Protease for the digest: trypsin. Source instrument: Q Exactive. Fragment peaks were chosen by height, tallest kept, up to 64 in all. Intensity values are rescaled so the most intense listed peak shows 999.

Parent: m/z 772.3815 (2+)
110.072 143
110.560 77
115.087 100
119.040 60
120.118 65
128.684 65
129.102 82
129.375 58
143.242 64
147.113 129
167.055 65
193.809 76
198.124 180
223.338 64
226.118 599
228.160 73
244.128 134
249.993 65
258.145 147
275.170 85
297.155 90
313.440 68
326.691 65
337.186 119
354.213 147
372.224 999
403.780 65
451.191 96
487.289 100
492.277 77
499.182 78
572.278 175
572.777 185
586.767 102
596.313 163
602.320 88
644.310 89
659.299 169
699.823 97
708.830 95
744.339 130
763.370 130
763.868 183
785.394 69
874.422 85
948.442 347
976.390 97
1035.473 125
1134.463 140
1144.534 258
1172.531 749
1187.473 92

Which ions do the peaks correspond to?
y1 +K 147.113; y2 +Q 275.170; y3 +P 372.224; y5 +SH 596.313; y9 2+ 572.278; b8 948.442; b9 +S 1035.473; b10 +H 1172.531; b10 2+ 586.767; y1-H2O 129.102; y2-NH3 258.145; y3-H2O 354.213; a10 1144.534; parent-H2O 2+ 763.370; parent-NH3 2+ 763.868; internal PQ-CO 198.124; internal PQ 226.118; imm. H 110.072; y9 2+ iso1 572.777

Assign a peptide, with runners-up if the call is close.
LTADFREDSHPQK (near certain, 99%)

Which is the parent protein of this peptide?
Aspartate aminotransferase (GOT1, A0A671WT87), residues 22 to 34.